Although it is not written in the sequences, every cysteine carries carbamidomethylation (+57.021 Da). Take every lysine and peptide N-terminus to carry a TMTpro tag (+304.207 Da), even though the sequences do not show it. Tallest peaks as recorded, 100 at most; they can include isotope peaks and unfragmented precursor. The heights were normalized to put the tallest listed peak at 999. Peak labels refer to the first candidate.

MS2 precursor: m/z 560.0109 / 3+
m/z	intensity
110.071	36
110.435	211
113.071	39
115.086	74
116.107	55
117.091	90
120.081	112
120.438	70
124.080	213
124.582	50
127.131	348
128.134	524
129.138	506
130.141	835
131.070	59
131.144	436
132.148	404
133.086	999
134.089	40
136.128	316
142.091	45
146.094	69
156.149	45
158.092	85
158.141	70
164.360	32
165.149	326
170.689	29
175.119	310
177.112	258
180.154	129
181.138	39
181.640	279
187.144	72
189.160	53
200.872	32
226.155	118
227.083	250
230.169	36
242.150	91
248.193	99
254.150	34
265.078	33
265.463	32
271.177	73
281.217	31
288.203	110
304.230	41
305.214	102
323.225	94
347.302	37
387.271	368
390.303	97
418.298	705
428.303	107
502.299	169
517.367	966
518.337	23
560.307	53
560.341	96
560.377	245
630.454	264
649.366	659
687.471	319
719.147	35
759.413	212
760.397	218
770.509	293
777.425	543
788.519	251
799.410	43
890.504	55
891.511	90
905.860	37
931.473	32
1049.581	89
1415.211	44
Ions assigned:
120.081 → immonium F
127.131 → tag reporter
128.134 → tag reporter
129.138 → tag reporter
130.141 → tag reporter
131.144 → tag reporter
132.148 → tag reporter
158.092 → y1-NH3
175.119 → y1
242.150 → LQ internal
271.177 → y2-NH3
288.203 → y2
305.214 → tag ion
387.271 → y3
390.303 → a1
418.298 → b1
502.299 → y4
517.367 → b2
630.454 → b3
649.366 → y5
687.471 → b4
759.413 → y6-H2O
760.397 → y6-NH3
770.509 → b5-H2O
777.425 → y6
788.519 → b5
890.504 → y7
Peptide call: IVLGTLQFDVLR
ID confidence: firm
Close rivals: none found
Modified residues: only the fixed ones; Chemical formula: C72[13C]7H133N17[15N]2O20; Monoisotopic mass: 1677.0150 Da; Precursor mass error: -2.4 ppm; Explained intensity: 63%; Order not shown by the fragments: none

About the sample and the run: The proteins underwent trypsin digestion. What were the spectra measured on? Orbitrap Exploris 480. Fragments with a clear isotope pattern were recalculated as singly charged ions.